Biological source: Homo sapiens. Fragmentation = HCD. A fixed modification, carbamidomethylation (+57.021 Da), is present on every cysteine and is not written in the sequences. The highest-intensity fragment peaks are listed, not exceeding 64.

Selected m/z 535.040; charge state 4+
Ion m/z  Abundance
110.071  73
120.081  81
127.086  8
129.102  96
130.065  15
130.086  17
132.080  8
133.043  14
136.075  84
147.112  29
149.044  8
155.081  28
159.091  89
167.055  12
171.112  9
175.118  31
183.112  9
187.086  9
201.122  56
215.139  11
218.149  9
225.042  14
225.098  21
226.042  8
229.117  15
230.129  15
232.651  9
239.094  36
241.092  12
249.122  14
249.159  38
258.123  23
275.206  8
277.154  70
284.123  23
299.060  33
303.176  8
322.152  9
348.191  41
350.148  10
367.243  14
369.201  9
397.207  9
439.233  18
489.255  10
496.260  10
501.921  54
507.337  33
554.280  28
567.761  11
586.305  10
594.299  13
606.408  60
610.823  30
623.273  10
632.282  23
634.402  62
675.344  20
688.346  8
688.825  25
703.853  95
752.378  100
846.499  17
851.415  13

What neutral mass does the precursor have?
Multiplying (m/z − 1.00728) by 4 gives a neutral mass of 2136.131 Da.

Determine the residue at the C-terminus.
Arginine, i.e. R.

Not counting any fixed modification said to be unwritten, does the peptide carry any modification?
No.

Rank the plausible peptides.
RPLPAVPGELTEATPNRYR
Confidence in the match: highly likely, 90%

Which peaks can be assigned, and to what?
136.075: immonium Y
175.118: y1
232.651: b4^2
284.123: internal PGE
367.243: b3
397.207: internal PGEL
439.233: y7^2
501.921: y13^3
554.280: y9^2
606.408: a6
610.823: y10^2
634.402: b6
675.344: y11^2
688.346: y5-NH3
703.853: y12^2
752.378: y13^2

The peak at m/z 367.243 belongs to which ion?
mz=367.243; ion=b3; description=the first 3 residues (RPL), charge 1+

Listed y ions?
y1, y7, y9, y10, y11, y12 and y13.

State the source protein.
Alpha-N-acetylglucosaminidase (NAGLU, P54802), residues 112 to 130.

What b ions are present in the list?
b3, b4 and b6.